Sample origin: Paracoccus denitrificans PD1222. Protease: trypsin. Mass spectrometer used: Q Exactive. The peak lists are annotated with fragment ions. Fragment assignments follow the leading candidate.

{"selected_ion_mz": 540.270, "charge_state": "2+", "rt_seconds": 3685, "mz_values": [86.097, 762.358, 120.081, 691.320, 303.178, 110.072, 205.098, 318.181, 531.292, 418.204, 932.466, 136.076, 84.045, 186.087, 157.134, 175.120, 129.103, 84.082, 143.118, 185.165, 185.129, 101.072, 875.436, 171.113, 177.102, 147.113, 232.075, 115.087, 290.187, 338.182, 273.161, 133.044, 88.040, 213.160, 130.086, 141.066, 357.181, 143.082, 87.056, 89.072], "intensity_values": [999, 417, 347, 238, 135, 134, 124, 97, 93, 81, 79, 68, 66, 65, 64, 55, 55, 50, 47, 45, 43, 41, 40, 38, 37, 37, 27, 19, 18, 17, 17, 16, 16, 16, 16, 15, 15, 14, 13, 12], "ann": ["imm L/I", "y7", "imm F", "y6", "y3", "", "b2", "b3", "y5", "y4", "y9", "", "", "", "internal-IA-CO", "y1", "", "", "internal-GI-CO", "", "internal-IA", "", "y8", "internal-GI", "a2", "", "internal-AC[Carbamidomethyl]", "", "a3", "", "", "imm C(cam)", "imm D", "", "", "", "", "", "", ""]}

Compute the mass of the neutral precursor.
1078.525 Da; that is (m/z − 1.00728) times 2.

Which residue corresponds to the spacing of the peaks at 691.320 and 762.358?
The separation is 71.038, consistent with alanine (A) at residue mass 71.037.

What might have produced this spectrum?
FGIAC[Carbamidomethyl]LDAGR (secure)

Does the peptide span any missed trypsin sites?
None were missed.